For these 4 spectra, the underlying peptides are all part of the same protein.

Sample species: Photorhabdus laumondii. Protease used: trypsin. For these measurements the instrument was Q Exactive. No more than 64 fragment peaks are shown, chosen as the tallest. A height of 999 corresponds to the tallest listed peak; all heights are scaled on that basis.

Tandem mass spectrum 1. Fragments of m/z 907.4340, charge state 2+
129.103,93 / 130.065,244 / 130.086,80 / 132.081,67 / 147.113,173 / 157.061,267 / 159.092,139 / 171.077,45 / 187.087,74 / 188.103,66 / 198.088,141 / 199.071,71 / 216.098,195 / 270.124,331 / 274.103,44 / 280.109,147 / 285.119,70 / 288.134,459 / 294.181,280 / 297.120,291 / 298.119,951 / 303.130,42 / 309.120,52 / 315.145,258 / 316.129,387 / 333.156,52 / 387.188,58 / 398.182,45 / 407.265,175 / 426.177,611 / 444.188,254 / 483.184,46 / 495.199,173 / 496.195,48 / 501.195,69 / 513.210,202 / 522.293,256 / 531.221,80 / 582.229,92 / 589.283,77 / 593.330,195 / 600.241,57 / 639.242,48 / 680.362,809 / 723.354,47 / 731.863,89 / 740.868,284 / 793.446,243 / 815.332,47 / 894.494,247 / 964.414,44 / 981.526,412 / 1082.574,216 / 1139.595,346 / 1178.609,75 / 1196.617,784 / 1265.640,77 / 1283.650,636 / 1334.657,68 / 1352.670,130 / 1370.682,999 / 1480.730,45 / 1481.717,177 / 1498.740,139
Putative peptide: EWQSSGGTSTISADLFK
Estimated confidence: confident
Other candidates: nothing close
Peaks accounted for: {"y14+": 1370.682, "b2-H2O+": 298.119, "y6+": 680.362, "y12+": 1196.617, "y13+": 1283.650, "b3-H2O+": 426.177, "a2+": 288.134, "y9+": 981.526, "b2+": 316.129, "y11+": 1139.595, "y15-H2O++": 740.868, "y2+": 294.181, "WQ internal": 315.145, "y4+": 522.293, "b3+": 444.188, "y8+": 894.494, "y7+": 793.446, "y10+": 1082.574, "b4-H2O+": 513.210, "QS internal": 216.098, "y5+": 593.330, "y15-NH3+": 1481.717, "y3+": 407.265, "y1+": 147.113, "QS-H2O internal": 198.088, "immonium W": 159.092, "y15+": 1498.740, "y14-H2O+": 1352.670, "y1-H2O+": 129.103, "y1-NH3+": 130.086, "b4+": 531.221, "y13-H2O+": 1265.640, "y12-H2O+": 1178.609, "QSS-H2O internal": 285.119, "QS-CO internal": 188.103, "ISAD internal": 387.188, "b5-H2O+": 600.241, "b8-H2O+": 815.332, "y15-H2O+": 1480.730, "SAD internal": 274.103, "QSS internal": 303.130}

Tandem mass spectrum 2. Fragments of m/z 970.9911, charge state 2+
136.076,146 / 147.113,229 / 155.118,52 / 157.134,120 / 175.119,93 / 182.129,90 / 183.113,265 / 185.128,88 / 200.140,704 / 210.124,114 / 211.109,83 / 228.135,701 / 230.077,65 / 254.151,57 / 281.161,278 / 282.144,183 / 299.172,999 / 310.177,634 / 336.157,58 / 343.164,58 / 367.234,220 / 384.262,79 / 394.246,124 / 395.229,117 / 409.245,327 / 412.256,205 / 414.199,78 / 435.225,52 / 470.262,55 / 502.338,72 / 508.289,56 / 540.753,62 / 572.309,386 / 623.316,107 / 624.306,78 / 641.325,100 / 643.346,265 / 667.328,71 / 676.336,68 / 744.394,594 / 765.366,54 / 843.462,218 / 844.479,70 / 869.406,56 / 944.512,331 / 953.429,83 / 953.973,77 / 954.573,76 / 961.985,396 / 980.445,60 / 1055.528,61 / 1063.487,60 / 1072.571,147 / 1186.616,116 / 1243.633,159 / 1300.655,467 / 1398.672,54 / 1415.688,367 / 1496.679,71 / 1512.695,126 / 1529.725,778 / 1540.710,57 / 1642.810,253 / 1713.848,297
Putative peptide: QVAINDGGNQTVTAYVYK
Estimated confidence: confident
Other candidates: nothing close
Peaks accounted for: {"b3+": 299.172, "y14+": 1529.725, "a2+": 200.140, "b2+": 228.135, "y2+": 310.177, "y6+": 744.394, "y12+": 1300.655, "p-H2O++": 961.985, "y4+": 572.309, "y13+": 1415.688, "y8+": 944.512, "y3+": 409.245, "y16+": 1713.848, "b3-H2O+": 281.161, "y5+": 643.346, "y15+": 1642.810, "y1+": 147.113, "y7+": 843.462, "b4+": 412.256, "b3-NH3+": 282.144, "y11+": 1243.633, "y9+": 1072.571, "immonium Y": 136.076, "y14-NH3+": 1512.695, "b4-H2O+": 394.246, "AI-CO internal": 157.134, "b4-NH3+": 395.229, "y10+": 1186.616, "b2-H2O+": 210.124, "b6-H2O+": 623.316, "b6+": 641.325, "AI internal": 185.128, "b2-NH3+": 211.109, "a4+": 384.262, "b6-NH3+": 624.306, "AIND internal": 414.199, "y7+ 13C": 844.479, "ND internal": 230.077, "b10-NH3+": 980.445, "IND internal": 343.164, "TAY internal": 336.157, "b9+": 869.406, "b5-H2O+": 508.289, "y14++": 765.366, "VTAY internal": 435.225}

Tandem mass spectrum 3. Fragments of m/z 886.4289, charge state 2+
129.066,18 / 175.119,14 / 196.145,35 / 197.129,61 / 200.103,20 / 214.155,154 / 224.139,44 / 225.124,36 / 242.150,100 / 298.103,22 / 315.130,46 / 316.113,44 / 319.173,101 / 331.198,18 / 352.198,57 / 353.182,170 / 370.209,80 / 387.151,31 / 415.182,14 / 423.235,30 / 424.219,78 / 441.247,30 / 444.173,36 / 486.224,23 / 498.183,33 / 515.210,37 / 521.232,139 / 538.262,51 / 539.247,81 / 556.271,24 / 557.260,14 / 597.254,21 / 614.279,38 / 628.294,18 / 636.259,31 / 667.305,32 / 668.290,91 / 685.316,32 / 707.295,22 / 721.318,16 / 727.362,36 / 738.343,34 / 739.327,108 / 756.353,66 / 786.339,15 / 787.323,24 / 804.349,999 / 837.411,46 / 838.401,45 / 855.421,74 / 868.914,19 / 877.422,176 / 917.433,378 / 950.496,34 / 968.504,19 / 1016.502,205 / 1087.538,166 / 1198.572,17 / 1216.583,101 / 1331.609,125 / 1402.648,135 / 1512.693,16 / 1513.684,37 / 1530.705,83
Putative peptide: QIQADEAVIPADSDSGR
Estimated confidence: confident
Other candidates: nothing close
Peaks accounted for: {"y8+": 804.349, "y9+": 917.433, "y10+": 1016.502, "p-H2O++": 877.422, "b3-NH3+": 353.182, "y11+": 1087.538, "a2+": 214.155, "y5+": 521.232, "y14+": 1402.648, "y13+": 1331.609, "b7-NH3+": 739.327, "y12+": 1216.583, "y3+": 319.173, "b2+": 242.150, "b6-NH3+": 668.290, "y15+": 1530.705, "b5-NH3+": 539.247, "b3+": 370.209, "b4-NH3+": 424.219, "b8+": 855.421, "b7+": 756.353, "b3-H2O+": 352.198, "b5-H2O+": 538.262, "b8-H2O+": 837.411, "QAD internal": 315.130, "b8-NH3+": 838.401, "b2-H2O+": 224.139, "ADE internal": 316.113, "y15-NH3+": 1513.684, "QADE internal": 444.173, "b2-NH3+": 225.124, "b9-H2O+": 950.496, "b7-H2O+": 738.343, "b6+": 685.316, "b6-H2O+": 667.305, "y6+": 636.259, "ADEA internal": 387.151, "b4+": 441.247, "b4-H2O+": 423.235, "b5+": 556.271, "y8-NH3+": 787.323, "y7+": 707.295, "ADE-H2O internal": 298.103, "QA internal": 200.103, "b9+": 968.504, "y12-H2O+": 1198.572, "y15-H2O+": 1512.693, "y8-H2O+": 786.339, "DEAV internal": 415.182, "y1+": 175.119}

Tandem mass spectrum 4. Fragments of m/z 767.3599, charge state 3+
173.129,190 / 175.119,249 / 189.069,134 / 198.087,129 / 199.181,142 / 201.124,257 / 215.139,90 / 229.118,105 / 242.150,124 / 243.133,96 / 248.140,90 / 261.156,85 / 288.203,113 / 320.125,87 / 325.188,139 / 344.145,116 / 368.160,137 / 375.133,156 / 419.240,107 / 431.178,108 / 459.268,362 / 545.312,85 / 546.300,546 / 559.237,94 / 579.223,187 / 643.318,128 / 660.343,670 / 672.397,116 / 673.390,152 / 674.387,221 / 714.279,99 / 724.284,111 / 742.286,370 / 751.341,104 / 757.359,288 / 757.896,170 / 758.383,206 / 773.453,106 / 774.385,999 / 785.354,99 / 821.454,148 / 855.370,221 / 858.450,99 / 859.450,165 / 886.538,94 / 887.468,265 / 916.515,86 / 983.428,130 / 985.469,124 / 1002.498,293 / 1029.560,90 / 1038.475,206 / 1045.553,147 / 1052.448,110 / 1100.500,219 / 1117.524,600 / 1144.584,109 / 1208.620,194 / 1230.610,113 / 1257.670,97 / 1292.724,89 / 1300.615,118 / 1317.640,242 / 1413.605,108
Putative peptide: MGADGFYIQSLDDLNNSGNLR
Estimated confidence: confident
Other candidates: nothing close
Peaks accounted for: {"y7+": 774.385, "y6+": 660.343, "y10+": 1117.524, "y5+": 546.300, "b7+": 742.286, "y4+": 459.268, "y9+": 1002.498, "y7-NH3+": 757.359, "y8+": 887.468, "SL internal": 201.124, "y1+": 175.119, "y12+": 1317.640, "b8+": 855.370, "y10-NH3+": 1100.500, "SL-CO internal": 173.129, "b6+": 579.223, "b4+": 375.133, "GFY internal": 368.160, "b2+": 189.069, "b9+": 983.428, "y6-NH3+": 643.318, "IQ internal": 242.150, "y9-NH3+": 985.469, "y12-NH3+": 1300.615, "LDD internal": 344.145, "y2+": 288.203, "y11+": 1230.610, "b10-H2O+": 1052.448, "b13+": 1413.605, "SLDD internal": 431.178, "LD internal": 229.118, "DGF internal": 320.125}
Probably co-isolated: NPLYEEIADVTIR (2+, m/z 766.90): b3+ 325.188, y6+ 674.387, y8+ 916.515, y9+ 1045.553, y10+ 1208.620

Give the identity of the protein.
DUF1471 domain-containing protein (GPY51_06520, A0A6L9JK75).

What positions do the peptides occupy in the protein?
MGADGFYIQSLDDLNNSGNLR (64-84), QVAINDGGNQTVTAYVYK (159-176), QIQADEAVIPADSDSGR (183-199), EWQSSGGTSTISADLFK (301-317).

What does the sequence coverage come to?
Residues covered: 73; residues in the protein: 317; coverage: 23%.